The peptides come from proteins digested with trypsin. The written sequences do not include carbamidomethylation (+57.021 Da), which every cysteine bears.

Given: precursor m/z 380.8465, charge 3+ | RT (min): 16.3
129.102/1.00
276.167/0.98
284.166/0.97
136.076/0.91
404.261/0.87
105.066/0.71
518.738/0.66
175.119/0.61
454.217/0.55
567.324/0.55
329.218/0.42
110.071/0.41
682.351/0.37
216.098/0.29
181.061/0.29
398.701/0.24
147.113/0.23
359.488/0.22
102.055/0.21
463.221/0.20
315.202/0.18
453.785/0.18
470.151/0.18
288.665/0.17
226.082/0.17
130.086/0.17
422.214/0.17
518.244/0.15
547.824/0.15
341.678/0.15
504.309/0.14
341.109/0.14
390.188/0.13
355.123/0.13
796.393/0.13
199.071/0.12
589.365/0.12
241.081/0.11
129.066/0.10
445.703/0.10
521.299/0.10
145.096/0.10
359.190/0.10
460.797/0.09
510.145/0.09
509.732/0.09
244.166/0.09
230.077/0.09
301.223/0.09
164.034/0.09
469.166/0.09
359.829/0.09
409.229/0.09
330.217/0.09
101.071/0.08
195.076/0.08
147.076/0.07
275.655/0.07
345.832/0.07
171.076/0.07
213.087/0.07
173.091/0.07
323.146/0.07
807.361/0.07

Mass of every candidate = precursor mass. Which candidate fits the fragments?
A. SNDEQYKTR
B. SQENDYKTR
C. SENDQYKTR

B
Matches (b and y ions) = 5 for A, 11 for B and 5 for C.

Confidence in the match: confident, 99%
Peak assignments:
175.119	y(1)
276.167	y(2)
404.261	y(3)
567.324	y(4)
284.166	y(4)(2+)
682.351	y(5)
341.678	y(5)(2+)
796.393	y(6)
398.701	y(6)(2+)
463.221	y(7)(2+)
216.098	b(2)
275.655	y(4)-17(2+)
390.188	y(6)-17(2+)
454.217	y(7)-18(2+)
518.244	y(8)-18(2+)
518.738	y(8)-17(2+)
199.071	b(2)-17
230.077	ND internal
101.071	imm Q
102.055	imm E
136.076	imm Y